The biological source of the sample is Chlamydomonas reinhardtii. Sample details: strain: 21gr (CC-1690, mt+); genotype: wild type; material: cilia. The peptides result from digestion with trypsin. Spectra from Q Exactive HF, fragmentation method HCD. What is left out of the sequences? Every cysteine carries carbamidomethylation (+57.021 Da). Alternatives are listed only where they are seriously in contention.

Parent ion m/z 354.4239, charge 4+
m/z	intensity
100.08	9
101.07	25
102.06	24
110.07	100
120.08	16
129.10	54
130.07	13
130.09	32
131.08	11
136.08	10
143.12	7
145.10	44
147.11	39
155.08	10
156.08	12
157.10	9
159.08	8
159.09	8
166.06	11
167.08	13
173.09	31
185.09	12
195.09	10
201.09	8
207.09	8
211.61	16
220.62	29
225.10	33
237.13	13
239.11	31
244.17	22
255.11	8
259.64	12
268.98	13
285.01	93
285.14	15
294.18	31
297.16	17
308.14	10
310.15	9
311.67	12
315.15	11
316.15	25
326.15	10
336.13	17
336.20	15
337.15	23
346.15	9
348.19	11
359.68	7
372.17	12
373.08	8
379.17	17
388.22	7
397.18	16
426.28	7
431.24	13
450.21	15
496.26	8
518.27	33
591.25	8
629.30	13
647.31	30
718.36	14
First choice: ATHSAQTAESHFK, secure
PTMs: none
Mass error: +2.0 ppm
Organism: Chlamydomonas reinhardtii
Measured neutral mass: 1413.666 Da
Order taken from the database: A1-T2, A5-T7
Fragment annotation:
immonium Q 101.07
immonium E 102.06
immonium H 110.07
immonium F 120.08
y(1)-H2O+ 129.10
y(1)-NH3+ 130.09
internal-SA-CO 131.08
a(2)+ 145.10
y(1)+ 147.11
b(2)-H2O+ 155.08
internal-SA 159.08
b(2)+ 173.09
internal-AE 201.09
internal-HS-H2O 207.09
internal-HS 225.10
internal-TH 239.11
y(4)++ 259.64
internal-HF 285.14
y(2)+ 294.18
internal-THS-H2O 308.14
b(3)+ 310.15
y(5)-H2O++ 315.15
internal-THS 326.15
y(6)++ 359.68
internal-SHF 372.17
b(4)-H2O+ 379.17
b(4)+ 397.18
y(3)+ 431.24
b(5)-H2O+ 450.21
y(4)+ 518.27
y(5)-H2O+ 629.30
y(5)+ 647.31
y(6)+ 718.36